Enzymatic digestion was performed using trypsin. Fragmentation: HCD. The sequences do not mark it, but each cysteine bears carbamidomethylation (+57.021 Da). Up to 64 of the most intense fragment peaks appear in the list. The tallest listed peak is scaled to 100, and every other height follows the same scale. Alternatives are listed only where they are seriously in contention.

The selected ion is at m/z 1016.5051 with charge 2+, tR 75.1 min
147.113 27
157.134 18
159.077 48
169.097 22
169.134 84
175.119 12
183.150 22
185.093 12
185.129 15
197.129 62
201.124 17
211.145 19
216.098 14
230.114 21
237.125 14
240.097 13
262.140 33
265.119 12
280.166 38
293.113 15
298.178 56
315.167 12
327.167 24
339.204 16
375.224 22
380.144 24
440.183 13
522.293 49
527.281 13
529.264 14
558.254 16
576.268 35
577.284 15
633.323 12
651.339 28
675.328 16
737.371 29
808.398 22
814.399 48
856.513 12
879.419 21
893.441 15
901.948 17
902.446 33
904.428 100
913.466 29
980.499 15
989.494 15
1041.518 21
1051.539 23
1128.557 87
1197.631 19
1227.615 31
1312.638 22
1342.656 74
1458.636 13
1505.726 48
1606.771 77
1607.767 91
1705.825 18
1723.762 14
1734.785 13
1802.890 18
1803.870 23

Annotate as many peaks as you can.
147.113 is y1 +K, 262.140 is y2 +D, 375.224 is y3 +L, 522.293 is y4 +F, 651.339 is y5 +E, 814.399 is y6 +Y, 913.466 is y7 +V, 1041.518 is y8 +Q, 1128.557 is y9 +S, 1227.615 is y10 +V, 1342.656 is y11 +D, 1505.726 is y12 +Y, 1606.771 is y13 +T, 1705.825 is y14 +V, 1802.890 is y15 +P, 901.948 is y15(2+), 159.077 is b2 +SA, 230.114 is b3 +A, 327.167 is b4 +P, 527.281 is b6 +VT, 633.323 is y5-18, 893.441 is y15-17(2+), 169.097 is internal AP, 169.134 is internal PV-28, 197.129 is internal PV, 201.124 is internal VT, 216.098 is internal SQ, 237.125 is internal TY-28, 265.119 is internal TY, 280.166 is internal PVT-18, 293.113 is internal YE, 298.178 is internal PVT, 315.167 is internal VSQ, 339.204 is internal AAPV, 380.144 is internal TYD, 440.183 is internal YEF, 576.268 is internal PVTYD, 902.446 is y15(2+) M+1, 1607.767 is y13 M+1

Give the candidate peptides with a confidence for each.
SAAPVTYDVSQVYEFLDK (confident)

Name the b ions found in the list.
b2, b3, b4 and b6.

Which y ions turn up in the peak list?
y1, y2, y3, y4, y5, y6, y7, y8, y9, y10, y11, y12, y13, y14 and y15.

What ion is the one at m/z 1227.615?
m/z 1227.615 is due to y10, that is, the last 10 residues (VSQVYEFLDK), charge 1+.

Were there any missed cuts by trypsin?
No missed cleavages.